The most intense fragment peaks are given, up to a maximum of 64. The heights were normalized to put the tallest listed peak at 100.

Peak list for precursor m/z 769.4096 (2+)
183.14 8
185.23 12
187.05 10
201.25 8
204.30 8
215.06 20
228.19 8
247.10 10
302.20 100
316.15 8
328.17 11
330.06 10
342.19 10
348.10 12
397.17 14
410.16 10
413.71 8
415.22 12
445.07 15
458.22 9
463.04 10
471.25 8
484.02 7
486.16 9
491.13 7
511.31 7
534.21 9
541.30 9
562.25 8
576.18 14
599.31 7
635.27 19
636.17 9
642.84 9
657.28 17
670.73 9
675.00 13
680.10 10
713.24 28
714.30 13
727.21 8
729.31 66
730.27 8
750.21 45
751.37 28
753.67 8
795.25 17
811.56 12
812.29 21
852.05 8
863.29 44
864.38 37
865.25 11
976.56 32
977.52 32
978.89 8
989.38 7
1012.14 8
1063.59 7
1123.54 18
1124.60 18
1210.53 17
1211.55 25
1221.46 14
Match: VDLSFLIDGSSSIGK (high)
Monoisotopic mass: 1536.8035 Da
Mass error: +0.7 ppm
Share of listed intensity explained: 32%
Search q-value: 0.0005
Precursor neutral mass: 1536.805 Da
Order not shown by the fragments: V1-D2, G9-S10, I13-K15
Assigned peaks:
| m/z | ion |
|---|---|
| 491.13 | y5 |
| 635.27 | y7 +GS |
| 750.21 | y8 +D |
| 863.29 | y9 +I |
| 976.56 | y10 +L |
| 1123.54 | y11 +F |
| 1210.53 | y12 +S |
| 215.06 | b2 +VD |
| 328.17 | b3 +L |
| 415.22 | b4 +S |
| 562.25 | b5 +F |
| 1221.46 | b12 |
| 397.17 | b4-18 |
| 657.28 | b6-18 |
| 534.21 | a5 |
| 187.05 | a2 or y2-17 |
| 636.17 | y7 13C |
| 751.37 | y8 13C |

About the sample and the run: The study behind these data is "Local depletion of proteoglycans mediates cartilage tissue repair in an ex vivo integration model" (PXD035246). The biological material was derived from Sus scrofa domesticus. The sample: material: articular cartilage explant; medium: SILAC DMEM with 10% dialyzed FBS, heavy arginine and lysine. Proteolysis was carried out with trypsin. Spectra from Orbitrap Fusion Lumos, fragmentation method HCD. Fragment m/z values are accurate only to about 0.5.